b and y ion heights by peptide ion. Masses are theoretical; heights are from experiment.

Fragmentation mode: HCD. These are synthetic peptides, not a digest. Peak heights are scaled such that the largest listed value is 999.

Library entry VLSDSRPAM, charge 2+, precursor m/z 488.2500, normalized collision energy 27
150.058 118 y1
213.160 216 b2
300.192 20 b3
318.148 16 y3
382.174 13 y7^2
415.219 7 b4
438.716 33 y8^2
474.249 15 y4
561.281 173 y5
658.352 8 b6
676.308 97 y6
763.340 999 y7
826.442 13 b8
876.424 138 y8

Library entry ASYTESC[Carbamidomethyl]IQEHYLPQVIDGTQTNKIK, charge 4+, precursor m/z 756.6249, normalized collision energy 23
147.113 120 y1
159.076 203 b2
260.197 37 y2
322.140 68 b3
423.187 153 b4
445.259 143 y8^2
502.772 58 y9^2
559.314 48 y10^2
603.382 31 y5
704.708 50 y18^3
721.404 377 y13^2
742.402 97 y19^3
795.746 158 y20^3
824.757 644 y21^3
859.478 57 y15^2
867.771 718 y22^3
889.510 125 y8
901.453 999 y23^3
904.401 55 b15^2
955.808 351 y24^3
984.818 95 y25^3
1004.537 244 y9
1056.558 77 y18^2
1117.621 93 y10
1216.690 41 y11
1441.801 39 y13

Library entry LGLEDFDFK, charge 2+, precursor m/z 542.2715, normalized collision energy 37
147.113 249 y1
171.113 436 b2
284.197 52 b3
294.181 999 y2
409.208 324 y3
413.239 14 b4
457.219 5 y7^2
528.266 9 b5
556.277 369 y4
671.304 415 y5
800.346 471 y6
913.430 162 y7
970.452 619 y8

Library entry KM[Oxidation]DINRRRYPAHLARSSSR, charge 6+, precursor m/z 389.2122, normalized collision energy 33
175.119 200 y1
259.484 30 y7^3
262.151 98 y2
296.662 34 y5^2
305.170 115 y8^3
332.180 599 y6^2
349.183 54 y3
361.200 44 y10^3
362.870 8 b8^3
388.722 999 y7^2
391.165 17 b3
415.555 12 y11^3
417.224 38 b9^3
436.215 131 y4
457.252 216 y8^2
467.588 50 y12^3
473.254 23 b11^3
492.770 49 y9^2
518.941 15 b12^3
541.297 77 y10^2
592.316 14 y5
622.828 20 y11^2
661.359 12 b16^3

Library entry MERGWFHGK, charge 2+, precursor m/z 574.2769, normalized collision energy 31
147.113 359 y1
204.134 887 y2
261.090 44 b2
341.193 423 y3
417.191 41 b3
444.235 192 y7^2
472.713 426 b7^2
474.213 34 b4
488.262 86 y4
501.224 560 b8^2
660.292 181 b5
731.362 57 y6
807.361 999 b6
944.420 853 b7
1001.441 119 b8

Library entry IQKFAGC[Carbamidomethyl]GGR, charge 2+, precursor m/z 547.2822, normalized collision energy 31
175.119 60 y1
242.150 421 b2
289.162 19 y3
370.245 43 b3
426.711 580 y8^2
449.193 20 y4
490.740 171 y9^2
506.214 237 y5
517.313 118 b4
577.251 549 y6
588.350 36 b5
724.320 999 y7
852.414 962 y8
980.473 50 y9

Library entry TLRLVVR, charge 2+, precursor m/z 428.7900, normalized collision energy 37
175.119 999 y1
215.139 154 b2
274.187 125 y2
292.200 65 b5^2
321.724 92 y5^2
371.240 236 b3
373.256 269 y3
378.266 115 y6^2
484.324 235 b4
486.340 712 y4
583.393 596 b5
642.441 9 y5
682.461 186 b6

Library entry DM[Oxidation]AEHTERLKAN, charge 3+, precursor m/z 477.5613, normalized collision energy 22
133.061 149 y1
204.098 19 y2
263.070 186 b2
334.107 47 b3
416.238 69 y7^2
484.767 164 y8^2
549.289 168 y9^2
584.807 999 y10^2
649.812 109 b11^2
658.325 145 y11^2

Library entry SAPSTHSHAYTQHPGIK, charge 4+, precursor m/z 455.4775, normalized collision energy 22
147.113 5 y1
159.076 145 b2
207.639 12 y4^2
256.129 1 b3
260.197 1 y2
269.124 1 b8^3
276.169 3 y5^2
317.218 2 y3
340.198 1 y6^2
384.537 3 y10^3
390.722 3 y7^2
403.183 1 b8^2
413.547 8 y11^3
414.271 33 y4
459.234 4 y12^3
469.213 3 b13^3
472.253 6 y8^2
492.916 13 y13^3
507.772 14 y9^2
521.927 52 y14^3
551.330 6 y5
554.278 999 y15^3
558.266 2 b16^3
576.301 3 y10^2
577.957 8 y16^3
619.817 6 y11^2
634.786 2 b12^2
679.389 5 y6
688.347 7 y12^2
703.316 1 b13^2
738.871 14 y13^2
780.436 7 y7
782.387 15 y14^2
943.500 5 y8
1014.537 2 y9